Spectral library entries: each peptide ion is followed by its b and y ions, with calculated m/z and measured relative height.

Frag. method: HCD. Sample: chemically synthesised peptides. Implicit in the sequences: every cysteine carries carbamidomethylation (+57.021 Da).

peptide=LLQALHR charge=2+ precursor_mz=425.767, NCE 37
175.119 72 y1
227.175 11 b2
248.653 2 y4(2+)
312.178 28 y2
312.682 2 y5(2+)
355.234 4 b3
369.224 2 y6(2+)
425.262 33 y3
426.271 7 b4
496.299 78 y4
624.358 100 y5
737.442 25 y6

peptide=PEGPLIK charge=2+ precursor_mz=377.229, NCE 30
147.113 100 y1
227.103 34 b2
260.197 27 y2
284.124 43 b3
470.334 9 y4
494.261 57 b5
527.355 75 y5
607.345 8 b6
656.398 82 y6

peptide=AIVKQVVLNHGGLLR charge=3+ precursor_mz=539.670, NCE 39
175.119 57 y1
185.128 61 b2
284.197 7 b3
288.203 6 y2
326.698 44 y6(2+)
383.720 14 y7(2+)
401.287 2 y3
412.292 4 b4
440.262 14 y8(2+)
458.309 18 y4
483.311 5 b9(2+)
489.796 13 y9(2+)
515.330 100 y5
540.350 16 b5
603.359 8 y11(2+)
639.419 18 b6
652.389 45 y6
665.404 1 b13(2+)
667.407 14 y12(2+)
716.941 4 y13(2+)
738.487 7 b7
766.432 44 y7
851.571 2 b8
879.516 40 y8
978.584 33 y9
1077.653 20 y10
1205.711 10 y11

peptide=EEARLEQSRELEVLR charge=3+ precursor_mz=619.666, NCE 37
175.119 79 y1
259.092 11 b2
288.203 6 y2
315.203 6 y5(2+)
387.271 26 y3
457.775 4 y7(2+)
486.231 4 b4
501.291 5 y8(2+)
516.314 29 y4
550.278 16 b9(2+)
565.320 40 y9(2+)
599.315 4 b5
614.799 13 b10(2+)
629.398 23 y5
629.841 37 y10(2+)
671.341 13 b11(2+)
686.383 57 y11(2+)
728.357 21 b6
735.863 100 b12(2+)
758.441 33 y6
785.397 38 b13(2+)
841.939 27 b14(2+)

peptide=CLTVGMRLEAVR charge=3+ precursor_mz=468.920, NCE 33
175.119 12 y1
274.122 7 b2
274.187 1 y2
294.179 4 y5(2+)
345.224 4 y3
372.230 1 y6(2+)
375.170 4 b3
437.750 2 y7(2+)
466.261 34 y8(2+)
474.267 2 y4
515.795 22 y9(2+)
566.319 100 y10(2+)
587.351 3 y5
622.861 16 y11(2+)
931.514 1 y8

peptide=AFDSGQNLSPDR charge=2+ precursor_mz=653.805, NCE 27
175.119 12 y1
219.113 40 b2
290.146 3 y2
334.140 27 b3
387.199 73 y3
415.212 1 y7(2+)
421.172 9 b4
443.723 1 y8(2+)
474.231 100 y4
478.193 4 b5
487.239 2 y9(2+)
544.752 5 y10(2+)
587.315 25 y5
606.252 7 b6
618.286 6 y11(2+)
701.358 40 y6
720.295 5 b7
829.416 14 y7
833.379 12 b8
886.438 34 y8
920.411 6 b9
973.470 39 y9
1017.464 1 b10
1088.497 64 y10
1132.491 1 b11
1235.565 1 y11

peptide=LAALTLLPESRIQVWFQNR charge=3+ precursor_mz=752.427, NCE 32
175.119 4 y1
185.128 27 b2
256.166 28 b3
369.250 3 b4
470.297 6 b5
564.289 2 y4
583.381 4 b6
667.360 19 y10(2+)
731.881 1 y11(2+)
750.368 4 y5
780.408 100 y12(2+)
836.950 48 y13(2+)
849.437 2 y6
893.492 44 y14(2+)
944.015 68 y15(2+)
977.495 4 y7
1000.557 19 y16(2+)
1036.076 21 y17(2+)
1071.595 7 y18(2+)
1090.579 4 y8

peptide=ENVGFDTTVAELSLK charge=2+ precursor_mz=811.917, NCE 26
147.113 5 y1
244.093 71 b2
260.197 5 y2
343.161 19 b3
347.229 17 y3
400.183 9 b4
460.313 14 y4
481.282 1 y9(2+)
547.251 6 b5
589.356 11 y5
612.330 2 y11(2+)
640.840 1 y12(2+)
660.393 31 y6
662.278 3 b6
690.374 16 y13(2+)
747.396 2 y14(2+)
759.461 21 y7
763.326 2 b7
860.509 26 y8
864.373 1 b8
961.556 37 y9
963.442 1 b9
1034.479 1 b10
1076.583 80 y10
1163.521 1 b11
1223.652 33 y11
1276.606 1 b12
1280.673 100 y12
1379.742 19 y13